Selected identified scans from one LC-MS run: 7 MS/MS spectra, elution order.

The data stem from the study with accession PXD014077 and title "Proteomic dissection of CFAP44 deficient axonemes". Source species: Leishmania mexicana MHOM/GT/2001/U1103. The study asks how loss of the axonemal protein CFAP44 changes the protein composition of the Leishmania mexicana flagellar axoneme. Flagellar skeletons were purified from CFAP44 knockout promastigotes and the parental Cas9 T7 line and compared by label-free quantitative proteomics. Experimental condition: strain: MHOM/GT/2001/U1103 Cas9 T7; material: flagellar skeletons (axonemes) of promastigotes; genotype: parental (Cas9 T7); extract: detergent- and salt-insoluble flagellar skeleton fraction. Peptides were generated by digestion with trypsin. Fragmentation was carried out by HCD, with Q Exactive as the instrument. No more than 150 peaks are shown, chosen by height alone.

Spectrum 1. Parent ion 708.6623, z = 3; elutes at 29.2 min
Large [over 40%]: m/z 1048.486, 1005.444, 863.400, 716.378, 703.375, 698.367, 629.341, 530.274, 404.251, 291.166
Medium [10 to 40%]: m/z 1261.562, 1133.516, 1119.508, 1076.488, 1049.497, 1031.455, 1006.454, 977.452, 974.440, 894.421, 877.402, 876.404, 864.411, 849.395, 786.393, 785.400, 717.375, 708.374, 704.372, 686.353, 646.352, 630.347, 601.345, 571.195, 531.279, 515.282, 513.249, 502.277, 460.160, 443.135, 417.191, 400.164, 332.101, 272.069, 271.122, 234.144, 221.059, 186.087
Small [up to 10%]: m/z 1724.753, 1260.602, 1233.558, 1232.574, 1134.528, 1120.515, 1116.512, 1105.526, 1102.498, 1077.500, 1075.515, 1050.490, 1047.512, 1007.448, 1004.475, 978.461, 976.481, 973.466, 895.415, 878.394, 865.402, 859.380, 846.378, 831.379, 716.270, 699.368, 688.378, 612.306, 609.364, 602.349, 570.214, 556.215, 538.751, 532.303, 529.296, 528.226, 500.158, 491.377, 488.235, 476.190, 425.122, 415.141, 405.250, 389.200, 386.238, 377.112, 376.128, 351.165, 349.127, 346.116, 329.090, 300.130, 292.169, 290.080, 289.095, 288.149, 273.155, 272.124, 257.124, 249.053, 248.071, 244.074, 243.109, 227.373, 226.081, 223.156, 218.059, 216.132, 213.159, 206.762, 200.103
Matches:
* MREIVSC(cam)Q(deam)AGQC(cam)GNQIGSK: 99%
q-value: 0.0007; Residues whose order the peaks leave open: M1-R2, S18-K19
What each peak is: 186.09: GQ internal, 213.16: IV internal, 216.13: y2-H2O+, 218.06: C(cam)G internal, 234.14: y2+, 243.11: NQ internal, 248.07: SC(cam) internal, 257.12: b4-NH3++, 271.12: b2-NH3+, 272.12: b2-NH3+ 13C, 273.16: y3-H2O+, 288.15: b2+, 289.10: QC(cam) internal, 290.08: C(cam)Q(deam) internal, 291.17: y3+, 292.17: y3+ 13C, 300.13: GNQ internal, 332.10: C(cam)GN internal, 346.12: GQC(cam) internal, 377.11: SC(cam)Q(deam) internal, 386.24: y4-H2O+, 389.20: a3+, 400.16: b3-NH3+, 404.25: y4+, 405.25: y4+ 13C, 417.19: b3+, 460.16: QC(cam)GN internal, 502.28: a4+, 513.25: b4-NH3+, 515.28: y5-NH3+, 530.27: b4+, 531.28: b4+ 13C, 532.30: y5+, 538.75: b9++, 601.35: a5+, 602.35: a5+ 13C, 612.31: b5-NH3+, 629.34: b5+, 630.35: b5+ 13C, 646.35: y6+, 686.35: y7-NH3+, 688.38: a6+, 698.37: b6-H2O+, 699.37: b6-H2O+ 13C, 703.38: y7+, 704.37: y7+ 13C, 716.38: b6+, 717.38: b6+ 13C, 846.38: y8-NH3+, 859.38: b7-NH3+, 863.40: y8+, 864.41: y8+ 13C, 876.40: b7+, 973.47: y9-H2O+, 974.44: y9-NH3+, 977.45: a8+, 978.46: a8+ 13C, 1005.44: b8+, 1006.45: b8+ 13C, 1031.46: y10-NH3+, 1048.49: y10+, 1049.50: y10+ 13C, 1076.49: b9+, 1077.50: b9+ 13C, 1102.50: y11-NH3+, 1119.51: y11+, 1120.52: y11+ 13C, 1133.52: b10+, 1134.53: b10+ 13C, 1261.56: b11+

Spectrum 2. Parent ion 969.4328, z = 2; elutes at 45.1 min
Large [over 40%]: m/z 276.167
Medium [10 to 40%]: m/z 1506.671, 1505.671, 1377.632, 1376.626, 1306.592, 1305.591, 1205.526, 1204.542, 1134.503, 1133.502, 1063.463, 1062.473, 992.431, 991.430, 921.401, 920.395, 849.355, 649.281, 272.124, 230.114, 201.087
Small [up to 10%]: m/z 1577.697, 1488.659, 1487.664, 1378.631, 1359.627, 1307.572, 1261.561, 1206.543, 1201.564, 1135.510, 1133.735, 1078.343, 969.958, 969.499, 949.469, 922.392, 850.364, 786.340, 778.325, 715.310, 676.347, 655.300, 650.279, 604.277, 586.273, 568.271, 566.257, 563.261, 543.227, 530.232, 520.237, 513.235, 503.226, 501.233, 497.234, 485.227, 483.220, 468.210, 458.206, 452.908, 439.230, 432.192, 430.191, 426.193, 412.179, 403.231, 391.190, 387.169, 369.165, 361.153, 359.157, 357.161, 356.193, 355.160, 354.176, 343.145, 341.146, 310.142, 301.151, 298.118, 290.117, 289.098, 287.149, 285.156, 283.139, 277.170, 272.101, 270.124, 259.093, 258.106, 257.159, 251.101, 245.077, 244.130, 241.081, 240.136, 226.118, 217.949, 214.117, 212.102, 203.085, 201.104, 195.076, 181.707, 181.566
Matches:
* AMSAAEATAAAAAAEEEDTR as its M+1 isotope: 99%
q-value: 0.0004; From protein: Uncharacterized protein (LMXM_36_5340, E9ATW8); Organism: Leishmania mexicana; Residues whose order the peaks leave open: A1-M2, T19-R20
What each peak is: 201.09: AE internal, 203.09: b2+, 212.10: SAA-H2O internal, 214.12: AAA internal, 226.12: ATA-H2O internal, 230.11: SAA internal, 241.08: EE-H2O internal, 244.13: ATA internal, 245.08: ED internal, 259.09: EE internal, 272.12: AAE internal, 276.17: y2+, 277.17: y2+ 13C, 285.16: AAAA internal, 290.12: b3+, 343.15: b4-H2O+, 359.16: SAAE internal, 361.15: b4+, 391.19: y3+, 432.19: b5+, 520.24: y4+, 543.23: b6-H2O+, 649.28: y5+, 650.28: y5+ 13C, 715.31: b8-H2O+, 778.33: y6+, 786.34: b9-H2O+, 849.36: y7+, 850.36: y7+ 13C, 920.40: y8+, 921.40: y8+ 13C, 991.43: y9+, 992.43: y9+ 13C, 1062.47: y10+, 1133.50: y11+, 1134.50: y11+ 13C, 1135.51: y11+ 13C2, 1204.54: y12+, 1305.59: y13+, 1306.59: y13+ 13C, 1376.63: y14+, 1377.63: y14+ 13C, 1378.63: y14+ 13C2, 1487.66: y15-H2O+, 1488.66: y15-NH3+, 1505.67: y15+, 1506.67: y15+ 13C

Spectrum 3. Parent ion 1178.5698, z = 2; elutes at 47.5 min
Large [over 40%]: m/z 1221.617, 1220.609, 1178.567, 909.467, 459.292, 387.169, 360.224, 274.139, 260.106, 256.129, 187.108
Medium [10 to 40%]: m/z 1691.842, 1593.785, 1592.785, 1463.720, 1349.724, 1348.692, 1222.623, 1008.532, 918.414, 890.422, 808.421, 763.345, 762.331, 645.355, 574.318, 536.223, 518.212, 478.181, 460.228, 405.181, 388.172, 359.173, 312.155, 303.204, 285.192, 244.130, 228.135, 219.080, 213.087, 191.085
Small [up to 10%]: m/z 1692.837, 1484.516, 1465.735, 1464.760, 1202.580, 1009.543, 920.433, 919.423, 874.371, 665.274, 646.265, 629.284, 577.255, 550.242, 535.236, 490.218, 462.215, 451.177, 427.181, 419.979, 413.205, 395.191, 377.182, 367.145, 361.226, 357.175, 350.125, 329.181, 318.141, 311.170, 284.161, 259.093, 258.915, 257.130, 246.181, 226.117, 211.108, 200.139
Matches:
* SVSMMQVEDKPDVTYADVGGVK as its M+1 isotope: 99%
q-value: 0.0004; From protein: Proteasome regulatory ATPase subunit 1 (LMXM_22_0570, E9AVN9); Organism: Leishmania mexicana; Residues whose order the peaks leave open: S1-V2, P11-D12, V21-K22
What each peak is: 187.11: b2+, 191.09: SM-CO internal, 200.14: QV-CO internal, 213.09: PD internal, 219.08: SM internal, 228.14: QV internal, 244.13: DK internal, 246.18: y2+, 256.13: b3-H2O+, 257.13: b3-H2O+ 13C, 260.11: MQ internal, 274.14: b3+, 285.19: y3-H2O+, 303.20: y3+, 312.16: PDV internal, 357.18: QVE internal, 359.17: MQV internal, 360.22: y4+, 361.23: y4+ 13C, 377.18: a4+, 387.17: b4-H2O+, 388.17: b4-H2O+ 13C, 405.18: b4+, 413.21: PDVT internal, 459.29: y5+, 478.18: SMMQ internal, 490.22: MMQV internal, 518.21: b5-H2O+, 536.22: b5+, 574.32: y6+, 645.36: y7+, 646.27: b6-H2O+, 763.35: b7+, 808.42: y8+, 874.37: b8-H2O+, 909.47: y9+, 1008.53: y10+, 1009.54: y10+ 13C, 1220.61: y12+, 1221.62: y12+ 13C, 1222.62: y12+ 13C2, 1348.69: y13+, 1463.72: y14+, 1592.79: y15+, 1593.79: y15+ 13C, 1691.84: y16+, 1692.84: y16+ 13C

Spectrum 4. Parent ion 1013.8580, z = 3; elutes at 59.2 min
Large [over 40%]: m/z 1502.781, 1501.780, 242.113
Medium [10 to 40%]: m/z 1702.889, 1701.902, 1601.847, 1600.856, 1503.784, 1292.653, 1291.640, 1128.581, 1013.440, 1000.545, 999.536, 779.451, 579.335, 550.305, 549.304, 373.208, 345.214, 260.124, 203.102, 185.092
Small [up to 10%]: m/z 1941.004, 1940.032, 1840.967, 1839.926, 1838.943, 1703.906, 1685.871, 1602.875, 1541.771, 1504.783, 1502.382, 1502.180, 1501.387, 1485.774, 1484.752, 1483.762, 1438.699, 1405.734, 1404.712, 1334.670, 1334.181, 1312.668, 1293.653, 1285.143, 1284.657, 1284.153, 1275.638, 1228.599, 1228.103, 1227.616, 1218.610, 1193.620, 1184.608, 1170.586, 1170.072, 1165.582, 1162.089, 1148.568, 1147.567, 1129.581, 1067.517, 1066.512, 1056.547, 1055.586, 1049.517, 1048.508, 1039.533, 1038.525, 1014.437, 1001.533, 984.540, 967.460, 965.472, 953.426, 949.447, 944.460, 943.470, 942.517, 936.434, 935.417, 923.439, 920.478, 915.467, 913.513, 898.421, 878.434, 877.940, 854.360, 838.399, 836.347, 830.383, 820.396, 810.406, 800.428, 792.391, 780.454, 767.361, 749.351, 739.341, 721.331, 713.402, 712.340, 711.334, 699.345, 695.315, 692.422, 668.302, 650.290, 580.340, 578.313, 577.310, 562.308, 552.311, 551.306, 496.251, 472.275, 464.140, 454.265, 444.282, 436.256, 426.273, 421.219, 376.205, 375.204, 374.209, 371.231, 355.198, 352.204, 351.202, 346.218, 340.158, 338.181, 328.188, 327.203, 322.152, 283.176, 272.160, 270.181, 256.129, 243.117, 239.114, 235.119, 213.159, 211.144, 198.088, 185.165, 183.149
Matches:
* TTGIVLDAGDGVTHTVPIYEGYSLPHAVR as its M+1 isotope: 99%
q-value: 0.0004; From protein: Actin (LMXM_04_1230, E9AKA4); Organism: Leishmania mexicana; Residues whose order the peaks leave open: D7-D10, G11-T13, P25-R29
What each peak is: 183.15: PI-CO internal, 185.09: b2-H2O+, 185.17: IV-CO internal, 203.10: b2+, 211.14: PI internal, 213.16: IV internal, 235.12: PH internal, 239.11: TH internal, 242.11: b3-H2O+, 243.12: b3-H2O+ 13C, 260.12: b3+, 270.18: GIV internal, 272.16: TGI internal, 322.15: THT-H2O internal, 328.19: VLD internal, 338.18: VTH internal, 340.16: THT internal, 345.21: a4+, 346.22: a4+ 13C, 355.20: b4-H2O+, 371.23: TGIV internal, 373.21: b4+, 374.21: PIY internal, 444.28: a5+, 454.27: b5-H2O+, 472.28: b5+, 562.31: y5-NH3+, 579.34: y5+, 580.34: y5+ 13C, 692.42: y6+, 779.45: y7+, 780.45: y7+ 13C, 942.52: y8+, 943.47: b10+, 999.54: y9+, 1000.55: y9+ 13C, 1128.58: y10+, 1129.58: y10+ 13C, 1218.61: y23-H2O++, 1227.62: y23++, 1275.64: y24-NH3++, 1284.15: y24++, 1284.66: y24++ 13C, 1291.64: y11+, 1292.65: y11+ 13C, 1293.65: y11+ 13C2, 1404.71: y12+, 1438.70: b15+, 1483.76: y13-H2O+, 1484.75: y13-NH3+, 1501.78: y13+, 1502.78: y13+ 13C, 1503.78: y13+ 13C2, 1504.78: y13+ 13C3, 1600.86: y14+, 1601.85: y14+ 13C, 1701.90: y15+, 1838.94: y16+

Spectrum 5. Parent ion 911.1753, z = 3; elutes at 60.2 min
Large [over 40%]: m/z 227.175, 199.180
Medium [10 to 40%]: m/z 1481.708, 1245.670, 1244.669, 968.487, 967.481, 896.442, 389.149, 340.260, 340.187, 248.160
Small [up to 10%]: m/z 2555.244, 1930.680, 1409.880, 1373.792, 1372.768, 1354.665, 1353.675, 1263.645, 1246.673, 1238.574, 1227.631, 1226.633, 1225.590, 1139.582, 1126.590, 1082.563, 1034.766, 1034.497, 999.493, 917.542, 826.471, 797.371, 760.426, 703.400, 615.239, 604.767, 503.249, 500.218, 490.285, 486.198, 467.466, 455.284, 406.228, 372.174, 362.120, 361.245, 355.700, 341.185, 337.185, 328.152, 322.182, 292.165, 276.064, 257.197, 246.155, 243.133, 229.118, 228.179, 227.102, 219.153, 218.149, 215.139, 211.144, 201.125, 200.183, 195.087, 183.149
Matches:
* ILLLDC(cam)PLEYKKPETTINVELTK as its M+1 isotope: 90%
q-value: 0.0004; From protein: T-complex protein 1 subunit gamma (LMXM_23_1220, E9AWE0); Organism: Leishmania mexicana; Residues whose order the peaks leave open: D5-K11, P13-T15, T16-I17, N18-V19, T22-K23
What each peak is: 183.15: PL-CO internal, 199.18: a2+, 200.18: a2+ 13C, 201.13: LD-CO internal, 211.14: PL internal, 215.14: TI internal, 227.10: PE internal, 227.18: b2+, 228.18: b2+ 13C, 229.12: LD internal, 243.13: LE internal, 248.16: y2+, 257.20: KK internal, 276.06: DC(cam) internal, 292.17: YK internal, 328.15: PET internal, 340.19: PLE internal, 340.26: b3+, 361.25: y3+, 389.15: LDC(cam) internal, 455.28: LLLD internal, 486.20: LDC(cam)P internal, 490.29: y4+, 500.22: C(cam)PLE internal, 503.25: PLEY internal, 703.40: y6+, 917.54: y8+, 1139.58: y19++, 1244.67: y11+, 1245.67: y11+ 13C, 1246.67: y11+ 13C2, 1372.77: y12+

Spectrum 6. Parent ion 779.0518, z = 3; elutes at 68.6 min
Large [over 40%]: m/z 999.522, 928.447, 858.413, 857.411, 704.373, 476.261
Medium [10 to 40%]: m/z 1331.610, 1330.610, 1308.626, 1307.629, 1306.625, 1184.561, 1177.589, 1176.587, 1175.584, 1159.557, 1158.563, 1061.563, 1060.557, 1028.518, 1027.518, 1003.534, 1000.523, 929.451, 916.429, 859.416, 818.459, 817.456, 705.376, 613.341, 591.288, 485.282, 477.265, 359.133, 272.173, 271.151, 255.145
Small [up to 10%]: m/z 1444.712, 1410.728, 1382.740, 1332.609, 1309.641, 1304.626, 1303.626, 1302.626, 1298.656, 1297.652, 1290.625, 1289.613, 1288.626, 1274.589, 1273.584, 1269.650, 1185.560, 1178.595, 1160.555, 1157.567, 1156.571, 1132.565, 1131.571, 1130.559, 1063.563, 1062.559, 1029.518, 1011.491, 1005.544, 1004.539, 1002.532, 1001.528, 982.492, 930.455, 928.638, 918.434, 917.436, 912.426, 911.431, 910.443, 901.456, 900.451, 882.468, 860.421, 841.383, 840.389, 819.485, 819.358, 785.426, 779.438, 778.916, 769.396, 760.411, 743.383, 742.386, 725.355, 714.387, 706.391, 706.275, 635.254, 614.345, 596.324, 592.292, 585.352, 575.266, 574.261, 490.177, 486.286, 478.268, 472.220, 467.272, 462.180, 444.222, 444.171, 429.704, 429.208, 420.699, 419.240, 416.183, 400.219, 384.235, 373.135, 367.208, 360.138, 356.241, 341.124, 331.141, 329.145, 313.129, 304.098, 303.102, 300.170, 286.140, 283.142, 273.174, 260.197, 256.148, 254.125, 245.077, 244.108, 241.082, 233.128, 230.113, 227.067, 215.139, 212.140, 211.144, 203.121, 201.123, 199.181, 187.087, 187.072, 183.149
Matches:
* NRLTQEDAVMN(deam)GWLLDGFPR as its M+2 isotope: 90%
From protein: Adenylate kinase (LMXM_21_1250, E9AVA9); Organism: Leishmania mexicana; Residues whose order the peaks leave open: N1-R2, P19-R20
What each peak is: 187.07: DA internal, 215.14: LT internal, 227.07: ED-H2O internal, 230.11: TQ internal, 244.11: GW internal, 245.08: ED internal, 254.13: b2-NH3+, 255.15: y2-NH3+, 256.15: y2-NH3+ 13C, 271.15: b2+, 272.17: y2+, 273.17: y2+ 13C, 286.14: DAV internal, 300.17: WL internal, 304.10: MN(deam)G internal, 356.24: a3+, 359.13: N(deam)GW internal, 360.14: N(deam)GW internal 13C, 367.21: b3-NH3+, 373.14: QED internal, 384.24: b3+, 419.24: y3+, 420.70: b7-NH3++, 429.21: b7++, 444.17: QEDA internal, 467.27: b4-H2O+, 472.22: N(deam)GWL internal, 476.26: y4+, 477.27: y4+ 13C, 478.27: y4+ 13C2, 485.28: b4+, 486.29: b4+ 13C, 490.18: MN(deam)GW internal, 574.26: y5-NH3+, 575.27: y5-NH3+ 13C, 591.29: y5+, 592.29: y5+ 13C, 613.34: b5+, 614.35: b5+ 13C, 704.37: y6+, 705.38: y6+ 13C, 714.39: a6+, 725.36: b6-NH3+, 742.39: b6+, 743.38: b6+ 13C, 817.46: y7+, 818.46: y7+ 13C, 840.39: b7-NH3+, 857.41: b7+, 858.41: b7+ 13C, 859.42: b7+ 13C2, 860.42: b7+ 13C3, 900.45: a8+, 901.46: a8+ 13C, 910.44: b8-H2O+, 928.45: b8+, 929.45: b8+ 13C, 930.46: b8+ 13C2, 999.52: a9+, 1000.52: a9+ 13C, 1001.53: a9+ 13C2, 1002.53: a9+ 13C3, 1003.53: y8+, 1004.54: y8+ 13C, 1005.54: y8+ 13C2, 1027.52: b9+, 1028.52: b9+ 13C, 1029.52: b9+ 13C2, 1060.56: y9+, 1061.56: y9+ 13C, 1062.56: y9+ 13C2, 1063.56: y9+ 13C3, 1130.56: a10+, 1131.57: a10+ 13C, 1132.57: a10+ 13C2, 1157.57: y10-H2O+, 1158.56: b10+, 1159.56: b10+ 13C, 1160.56: b10+ 13C2, 1175.58: y10+, 1176.59: y10+ 13C, 1177.59: y10+ 13C2, 1178.60: y10+ 13C3, 1273.58: b11+, 1274.59: b11+ 13C, 1306.63: y11+, 1307.63: y11+ 13C, 1308.63: y11+ 13C2, 1330.61: b12+, 1331.61: b12+ 13C, 1332.61: b12+ 13C2

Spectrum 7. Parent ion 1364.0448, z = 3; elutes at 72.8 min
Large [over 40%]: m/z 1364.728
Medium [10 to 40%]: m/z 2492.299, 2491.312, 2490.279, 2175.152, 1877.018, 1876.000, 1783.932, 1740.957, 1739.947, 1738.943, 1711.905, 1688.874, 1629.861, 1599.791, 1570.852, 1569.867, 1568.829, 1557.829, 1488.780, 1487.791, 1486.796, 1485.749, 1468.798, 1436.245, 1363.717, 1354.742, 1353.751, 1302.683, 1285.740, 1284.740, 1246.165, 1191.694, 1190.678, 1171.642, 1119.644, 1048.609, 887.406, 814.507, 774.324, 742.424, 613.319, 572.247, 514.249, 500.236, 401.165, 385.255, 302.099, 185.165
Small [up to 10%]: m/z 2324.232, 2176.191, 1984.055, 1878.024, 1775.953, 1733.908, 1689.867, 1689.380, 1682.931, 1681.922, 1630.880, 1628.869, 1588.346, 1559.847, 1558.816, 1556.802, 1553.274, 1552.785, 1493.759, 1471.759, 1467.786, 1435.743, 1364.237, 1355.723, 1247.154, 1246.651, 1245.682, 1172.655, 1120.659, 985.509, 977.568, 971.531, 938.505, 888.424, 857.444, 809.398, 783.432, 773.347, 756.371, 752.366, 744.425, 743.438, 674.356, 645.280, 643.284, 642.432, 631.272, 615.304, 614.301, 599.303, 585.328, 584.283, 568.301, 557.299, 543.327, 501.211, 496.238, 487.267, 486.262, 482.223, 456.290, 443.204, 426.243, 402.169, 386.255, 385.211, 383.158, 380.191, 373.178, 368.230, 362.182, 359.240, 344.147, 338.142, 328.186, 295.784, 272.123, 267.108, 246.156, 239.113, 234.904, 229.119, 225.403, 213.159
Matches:
* IVGDEVVMAAYAHELPAFGIEHGLTNYAAAYATGLLLAR as its M+2 isotope: 98%
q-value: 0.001; From protein: Putative 60S ribosomal protein L5 (LMXM_34_1880, E9B665); Organism: Leishmania mexicana; Residues whose order the peaks leave open: I1-V2, G3-D4, M8-A10, Y11-L15, P16-F18, G19-E21, A32-T33, G34-L36, A38-R39
What each peak is: 185.17: a2+, 213.16: b2+, 246.16: y2+, 272.12: VGD internal, 302.10: GDE internal, 328.19: EVV internal, 338.14: AHE internal, 359.24: y3+, 362.18: HEL-H2O internal, 380.19: HEL internal, 385.21: b4+, 401.17: VGDE internal, 402.17: VGDE internal 13C, 443.20: AYAH internal, 496.24: b5-H2O+, 501.21: YAHE internal, 514.25: b5+, 613.32: b6+, 642.43: y6+, 814.51: y8+, 938.51: y18++, 977.57: y9+, 985.51: b10+, 1048.61: y10+, 1119.64: y11+, 1190.68: y12+, 1353.75: y13+, 1467.79: y14+, 1468.80: y14+ 13C, 1568.83: y15+, 1681.92: y16+, 1682.93: y16+ 13C, 1688.87: y32++, 1689.38: y32++ 13C, 1738.94: y17+, 1739.95: y17+ 13C, 1740.96: y17+ 13C2, 1876.00: y18+, 1877.02: y18+ 13C, 1878.02: y18+ 13C2, 2175.15: y21+, 2490.28: y24+